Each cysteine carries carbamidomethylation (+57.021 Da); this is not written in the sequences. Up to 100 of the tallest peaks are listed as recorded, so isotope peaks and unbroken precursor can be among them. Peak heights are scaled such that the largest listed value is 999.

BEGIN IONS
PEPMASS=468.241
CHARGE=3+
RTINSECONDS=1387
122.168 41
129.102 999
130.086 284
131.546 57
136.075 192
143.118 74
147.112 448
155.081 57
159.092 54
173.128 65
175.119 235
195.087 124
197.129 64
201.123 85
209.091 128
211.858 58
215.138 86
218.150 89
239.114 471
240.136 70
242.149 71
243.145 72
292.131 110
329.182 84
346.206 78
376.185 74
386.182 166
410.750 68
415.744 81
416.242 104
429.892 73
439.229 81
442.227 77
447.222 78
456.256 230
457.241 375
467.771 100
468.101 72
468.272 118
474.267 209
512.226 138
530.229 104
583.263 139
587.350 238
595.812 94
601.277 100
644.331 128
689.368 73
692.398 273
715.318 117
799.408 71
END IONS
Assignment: THFGSANTLQQAK, probability 99%
Mods: none; Chemical formula: C60H95N19O20; Monoisotopic mass: 1401.7001 Da; Explained intensity: 63%; Observed mass: 1401.701 Da
Peak labels: 129.102 = y1-H2O, 130.086 = y1-NH3, 147.112 = y1, 197.129 = int(TL-H2O), 201.123 = y2-NH3, 215.138 = int(TL), 218.150 = y2, 239.114 = b2, 242.149 = int(LQ), 292.131 = b6-H2O 2+, 329.182 = y3-NH3, 346.206 = y3, 386.182 = b3, 456.256 = y4-H2O, 457.241 = y4-NH3, 474.267 = y4, 512.226 = b5-H2O, 530.229 = b5, 583.263 = b6-H2O, 587.350 = y5, 601.277 = b6, 715.318 = b7

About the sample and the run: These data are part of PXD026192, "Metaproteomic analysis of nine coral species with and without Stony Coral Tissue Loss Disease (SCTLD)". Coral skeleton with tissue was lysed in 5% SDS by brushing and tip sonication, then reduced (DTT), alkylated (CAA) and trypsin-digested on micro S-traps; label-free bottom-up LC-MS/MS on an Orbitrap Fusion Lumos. Experimental condition: organism: Meandrina meandrites; material: coral nubbin (tissue with skeleton). The digestion used trypsin. Instrument of acquisition: Orbitrap Fusion Lumos.